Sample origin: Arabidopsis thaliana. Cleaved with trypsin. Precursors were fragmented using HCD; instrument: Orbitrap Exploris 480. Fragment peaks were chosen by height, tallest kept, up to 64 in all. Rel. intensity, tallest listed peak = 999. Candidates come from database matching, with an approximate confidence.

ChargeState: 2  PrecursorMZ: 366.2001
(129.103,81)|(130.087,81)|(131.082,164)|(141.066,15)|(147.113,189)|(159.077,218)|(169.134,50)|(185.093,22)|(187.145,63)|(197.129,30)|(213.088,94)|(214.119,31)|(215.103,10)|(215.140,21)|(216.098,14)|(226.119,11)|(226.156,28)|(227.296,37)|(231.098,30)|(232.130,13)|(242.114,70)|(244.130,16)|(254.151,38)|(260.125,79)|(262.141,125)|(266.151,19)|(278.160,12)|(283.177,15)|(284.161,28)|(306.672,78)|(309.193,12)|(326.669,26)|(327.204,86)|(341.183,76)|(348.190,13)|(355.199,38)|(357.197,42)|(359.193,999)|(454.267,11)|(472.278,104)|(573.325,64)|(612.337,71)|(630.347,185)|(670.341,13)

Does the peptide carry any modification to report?
No, none.

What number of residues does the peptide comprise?
Peptide length = 7 residues.

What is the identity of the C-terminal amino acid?
K, that is, lysine.

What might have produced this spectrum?
  TGTIPDK | 0.99

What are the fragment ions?
147.113 -> y1, 262.141 -> y2, 359.193 -> y3, 472.278 -> y4, 573.325 -> y5, 630.347 -> y6, 159.077 -> b2, 260.125 -> b3, 129.103 -> y1-H2O, 130.087 -> y1-NH3, 244.130 -> y2-H2O, 341.183 -> y3-H2O, 454.267 -> y4-H2O, 278.160 -> y5-H2O++, 612.337 -> y6-H2O, 306.672 -> y6-H2O++, 141.066 -> b2-H2O, 242.114 -> b3-H2O, 355.199 -> b4-H2O, 131.082 -> a2, 232.130 -> a3, 357.197 -> p-H2O++, 185.093 -> int(PD-CO), 187.145 -> int(TI-CO), 197.129 -> int(TI-H2O), 213.088 -> int(PD), 215.140 -> int(TI)

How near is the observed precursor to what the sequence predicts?
We calculate m/z 366.2003, so the error is -0.6 ppm.

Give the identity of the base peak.
The peak at m/z 359.193 comes from y3, that is, the last 3 residues (PDK), charge 1+.

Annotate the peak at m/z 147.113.
At m/z 147.113 the ion is y1, which denotes the last residue (K), charge 1+.

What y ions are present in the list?
y1, y2, y3, y4, y5 and y6.